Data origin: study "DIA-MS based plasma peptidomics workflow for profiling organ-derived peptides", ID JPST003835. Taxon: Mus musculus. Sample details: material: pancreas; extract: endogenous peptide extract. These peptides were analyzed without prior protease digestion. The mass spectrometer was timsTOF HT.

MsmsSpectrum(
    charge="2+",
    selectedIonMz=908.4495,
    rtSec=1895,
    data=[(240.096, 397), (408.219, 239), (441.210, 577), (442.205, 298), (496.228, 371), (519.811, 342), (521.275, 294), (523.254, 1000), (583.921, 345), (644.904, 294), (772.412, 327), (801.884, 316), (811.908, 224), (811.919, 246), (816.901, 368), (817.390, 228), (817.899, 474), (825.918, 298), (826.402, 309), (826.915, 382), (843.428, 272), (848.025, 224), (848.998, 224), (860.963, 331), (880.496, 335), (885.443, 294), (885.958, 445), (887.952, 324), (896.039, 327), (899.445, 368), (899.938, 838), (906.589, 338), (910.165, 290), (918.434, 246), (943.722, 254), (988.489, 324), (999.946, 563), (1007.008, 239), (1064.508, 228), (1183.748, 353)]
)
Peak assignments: y3 408.219, b4 441.210, y4 523.254, b14-H2O^2 816.901, b14-NH3^2 817.390, b14^2 825.918, y14-NH3^2 843.428, parent-H2O^2 899.445, parent-NH3^2 899.938, b8 918.434
Peptide call: (ac)-AQQAADKYLYVDKNF (0.90)
Mods: acetylation on the N-terminus; Matched intensity: 31%; Backbone bonds with an ion: 5 of 14; From protein: Myosin-9 (Myh9, Q8VDD5); Position in protein: 2-16; Organism: Mus musculus; Order taken from the database: A1-A4, A5-Y8, L9-V11, K13-N14